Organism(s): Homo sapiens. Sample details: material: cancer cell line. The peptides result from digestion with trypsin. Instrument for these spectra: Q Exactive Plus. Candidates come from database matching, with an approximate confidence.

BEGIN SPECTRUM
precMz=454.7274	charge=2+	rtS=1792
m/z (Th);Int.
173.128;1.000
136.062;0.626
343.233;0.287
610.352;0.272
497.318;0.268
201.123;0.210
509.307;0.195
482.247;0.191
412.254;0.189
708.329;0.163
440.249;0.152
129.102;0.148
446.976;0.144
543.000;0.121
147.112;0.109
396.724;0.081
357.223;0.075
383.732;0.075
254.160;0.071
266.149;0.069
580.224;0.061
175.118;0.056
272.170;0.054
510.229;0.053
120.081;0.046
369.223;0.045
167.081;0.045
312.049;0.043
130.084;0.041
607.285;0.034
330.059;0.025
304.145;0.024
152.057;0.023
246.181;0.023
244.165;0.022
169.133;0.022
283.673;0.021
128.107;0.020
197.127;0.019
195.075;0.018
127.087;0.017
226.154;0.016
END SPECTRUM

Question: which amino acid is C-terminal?
K = lysine.

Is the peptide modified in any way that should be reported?
Yes, it carries phosphorylation on S5.

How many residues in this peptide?
The peptide has 8 residues.

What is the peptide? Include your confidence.
TVTPS(+79.97)PVK (near certain)

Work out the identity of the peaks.
y(1)-H2O	129.10
y(1)-NH3	130.08
y(1)	147.11
int(PV-CO)	169.13
a(2)	173.13
int(PV)	197.13
b(2)	201.12
y(2)	246.18
y(5)++	304.15
y(3)	343.23
y(4)-H3PO4	412.25
y(5)-H3PO4	509.31
y(4)	510.23
y(5)	607.29
y(6)-H3PO4	610.35
y(6)	708.33